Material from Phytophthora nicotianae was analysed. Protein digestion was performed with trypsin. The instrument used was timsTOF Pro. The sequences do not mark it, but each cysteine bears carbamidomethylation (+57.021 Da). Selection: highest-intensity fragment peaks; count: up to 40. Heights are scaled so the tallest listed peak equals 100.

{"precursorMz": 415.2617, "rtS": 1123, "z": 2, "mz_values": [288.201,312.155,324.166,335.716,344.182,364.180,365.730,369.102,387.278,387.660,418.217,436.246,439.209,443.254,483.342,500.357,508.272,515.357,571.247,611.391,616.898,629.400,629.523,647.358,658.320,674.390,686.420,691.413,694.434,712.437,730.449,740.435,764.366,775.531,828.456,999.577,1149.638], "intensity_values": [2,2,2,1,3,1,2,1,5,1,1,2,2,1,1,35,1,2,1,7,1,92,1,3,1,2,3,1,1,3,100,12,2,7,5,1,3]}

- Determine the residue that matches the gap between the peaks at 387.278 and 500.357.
  They sit 113.079 apart, and that matches leucine or isoleucine (L/I) (residue mass 113.084).

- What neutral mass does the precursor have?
  The expression (m/z − 1.00728) × 2 evaluates to 828.509 Da.

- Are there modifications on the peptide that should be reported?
  None.

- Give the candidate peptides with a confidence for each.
  VTELVLR (confident, 99%)

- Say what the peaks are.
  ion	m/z
y(2)	288.201
y(3)	387.278
y(4)	500.357
y(5)	629.400
y(6)	730.449
y(6)^2	365.730
b(4)	443.254
y(5)-18	611.391
y(6)-18	712.437
b(3)-18	312.155
internal TEL	344.182

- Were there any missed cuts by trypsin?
  The peptide contains none.